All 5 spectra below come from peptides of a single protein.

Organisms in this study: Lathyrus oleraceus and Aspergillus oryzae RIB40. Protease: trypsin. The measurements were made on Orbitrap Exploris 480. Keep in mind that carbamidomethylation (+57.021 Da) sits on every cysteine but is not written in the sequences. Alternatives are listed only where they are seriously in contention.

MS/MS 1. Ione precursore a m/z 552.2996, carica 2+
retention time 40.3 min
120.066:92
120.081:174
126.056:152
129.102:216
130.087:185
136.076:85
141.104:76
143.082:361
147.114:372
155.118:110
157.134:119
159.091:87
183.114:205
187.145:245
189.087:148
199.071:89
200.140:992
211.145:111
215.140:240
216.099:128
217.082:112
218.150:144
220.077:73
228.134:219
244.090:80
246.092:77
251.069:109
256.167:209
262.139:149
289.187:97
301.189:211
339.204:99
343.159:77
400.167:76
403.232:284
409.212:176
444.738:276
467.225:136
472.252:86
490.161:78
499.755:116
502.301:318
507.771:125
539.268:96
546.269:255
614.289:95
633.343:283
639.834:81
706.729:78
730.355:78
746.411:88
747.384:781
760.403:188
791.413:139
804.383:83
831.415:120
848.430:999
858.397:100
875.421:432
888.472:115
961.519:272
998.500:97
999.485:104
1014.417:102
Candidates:
1) AALTNMVNAAK | 99%
Identified fragments: y8 = 848.430 | y2-18 = 200.140 | y7 = 747.384 | y1 = 147.114 | b2 = 143.082 | y5 = 502.301 | y4 = 403.232 | y6 = 633.343 | y9 = 961.519 | y1-18 = 129.102 | b3 = 256.167 | y1-17 = 130.087 | y2 = 218.150 | y10-18(2+) = 507.771 | y8-17 = 831.415 | b4-18 = 339.204 | y3 = 289.187 | y7-17 = 730.355

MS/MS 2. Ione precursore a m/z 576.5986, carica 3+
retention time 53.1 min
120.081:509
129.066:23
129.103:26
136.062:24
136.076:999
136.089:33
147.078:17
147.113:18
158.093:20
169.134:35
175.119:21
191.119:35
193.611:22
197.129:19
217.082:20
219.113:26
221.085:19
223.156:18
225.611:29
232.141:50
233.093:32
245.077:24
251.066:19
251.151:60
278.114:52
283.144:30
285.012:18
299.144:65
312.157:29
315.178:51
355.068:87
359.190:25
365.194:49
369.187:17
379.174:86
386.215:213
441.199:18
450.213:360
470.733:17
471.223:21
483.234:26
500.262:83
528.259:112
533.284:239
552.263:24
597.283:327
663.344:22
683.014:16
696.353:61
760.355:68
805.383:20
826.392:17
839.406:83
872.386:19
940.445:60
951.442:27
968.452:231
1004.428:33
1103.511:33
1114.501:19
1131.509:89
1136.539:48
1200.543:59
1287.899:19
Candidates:
1) YNLHPVDEYFAM[Oxidation]GR | 99%
Identified fragments: immonium Y = 136.076 | immonium F = 120.081 | y4 = 450.213 | y5 = 597.283 | y5-64 = 533.284 | b8 = 968.452 | y4-64 = 386.215 | b4 = 528.259 | b9 = 1131.509 | y3 = 379.174 | b7 = 839.406 | a4 = 500.262 | y6 = 760.355 | y5(2+) = 299.144 | y6-64 = 696.353 | int. LH = 251.151 | y10 = 1200.543 | b2 = 278.114 | y3-64 = 315.178 | y2 = 232.141 | int. NLH = 365.194 | y10-64 = 1136.539 | int. FA-28 = 191.119 | int. PV-28 = 169.134 | y8 = 1004.428 | y4(2+) = 225.611 | int. PVD = 312.157 | int. FA = 219.113 | int. DE = 245.077 | y4-64(2+) = 193.611 | y1 = 175.119 | int. DE-28 = 217.082 | y1-17 = 158.093 | b9-17 = 1114.501 | int. PV = 197.129 | int. LH-28 = 223.156 | int. PVDE = 441.199

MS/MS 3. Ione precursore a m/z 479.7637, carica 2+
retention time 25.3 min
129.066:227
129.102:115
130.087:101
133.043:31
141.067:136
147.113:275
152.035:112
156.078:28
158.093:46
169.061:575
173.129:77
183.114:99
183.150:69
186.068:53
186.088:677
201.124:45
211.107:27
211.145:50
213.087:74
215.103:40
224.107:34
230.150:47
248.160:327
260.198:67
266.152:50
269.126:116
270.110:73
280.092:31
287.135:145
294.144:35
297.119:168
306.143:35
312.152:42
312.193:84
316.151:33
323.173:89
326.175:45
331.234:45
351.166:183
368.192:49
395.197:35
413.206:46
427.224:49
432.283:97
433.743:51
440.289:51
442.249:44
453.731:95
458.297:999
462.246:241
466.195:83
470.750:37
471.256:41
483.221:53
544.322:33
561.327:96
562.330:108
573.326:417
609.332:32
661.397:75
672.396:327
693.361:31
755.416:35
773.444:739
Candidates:
1) GQTVDPITK | 99%
Identified fragments: y4 = 458.297 | y7 = 773.444 | b2 = 186.088 | b2-17 = 169.061 | y5 = 573.326 | y2 = 248.160 | y6 = 672.396 | y1 = 147.113 | b3 = 287.135 | b3-18 = 269.126 | y1-18 = 129.102 | y1-17 = 130.087 | int. TV-18 = 183.114 | int. PIT = 312.193 | int. TV-28 = 173.129 | int. DP = 213.087 | b3-17 = 270.110 | int. PI-28 = 183.150 | b5-18 = 483.221 | y4-18 = 440.289 | int. PI = 211.145 | b4-18 = 368.192 | y2-18 = 230.150 | int. TVDP = 413.206 | a2 = 158.093 | int. DPI = 326.175 | int. TV = 201.124 | y8-18(2+) = 442.249 | parent-17(2+) = 471.256 | int. VD = 215.103 | int. TVD = 316.151 | b7-18 = 693.361

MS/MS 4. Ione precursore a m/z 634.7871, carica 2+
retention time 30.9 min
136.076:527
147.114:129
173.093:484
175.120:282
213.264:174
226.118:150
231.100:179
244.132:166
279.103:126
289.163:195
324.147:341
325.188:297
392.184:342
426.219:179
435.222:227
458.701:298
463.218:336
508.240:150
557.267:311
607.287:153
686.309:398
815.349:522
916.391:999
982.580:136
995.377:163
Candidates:
1) [Gln->pyro-Glu]-QAAVTEEMHNR | 99%
Identified fragments: y7 = 916.391 | y6 = 815.349 | y5 = 686.309 | y4 = 557.267 | y7(2+) = 458.701 | y1 = 175.120 | y2 = 289.163 | y3 = 426.219 | int. TE = 231.100 | a3 = 226.118 | y8(2+) = 508.240

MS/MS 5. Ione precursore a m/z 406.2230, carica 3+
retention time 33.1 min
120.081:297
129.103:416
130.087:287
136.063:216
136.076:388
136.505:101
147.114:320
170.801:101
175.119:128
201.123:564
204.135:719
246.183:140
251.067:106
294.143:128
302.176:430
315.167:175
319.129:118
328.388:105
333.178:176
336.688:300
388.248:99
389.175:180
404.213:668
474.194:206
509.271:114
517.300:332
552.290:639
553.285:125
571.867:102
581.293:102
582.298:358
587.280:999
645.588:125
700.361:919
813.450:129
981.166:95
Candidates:
1) ISRDDLLAEGK | 99%
Identified fragments: b5 = 587.280 | b6 = 700.361 | y2 = 204.135 | y4 = 404.213 | y10(2+) = 552.290 | b2 = 201.123 | y1-18 = 129.103 | y5 = 517.300 | y1 = 147.114 | y1-17 = 130.087 | int. SRDD = 474.194 | y3 = 333.178 | y3-18 = 315.167 | b7 = 813.450 | b5(2+) = 294.143

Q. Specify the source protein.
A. 5-methyltetrahydropteroyltriglutamate--homocysteine S-methyltransferase (AO090023000837, Q2UGH7, Aspergillus oryzae).

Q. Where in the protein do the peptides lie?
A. ISRDDLLAEGK (30-40), YNLHPVDEYFAMGR (86-99), GQTVDPITK (181-189), QAAVTEEMHNR (413-423), AALTNMVNAAK (756-766).

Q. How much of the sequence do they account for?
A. 56 of 774 residues covered (7%).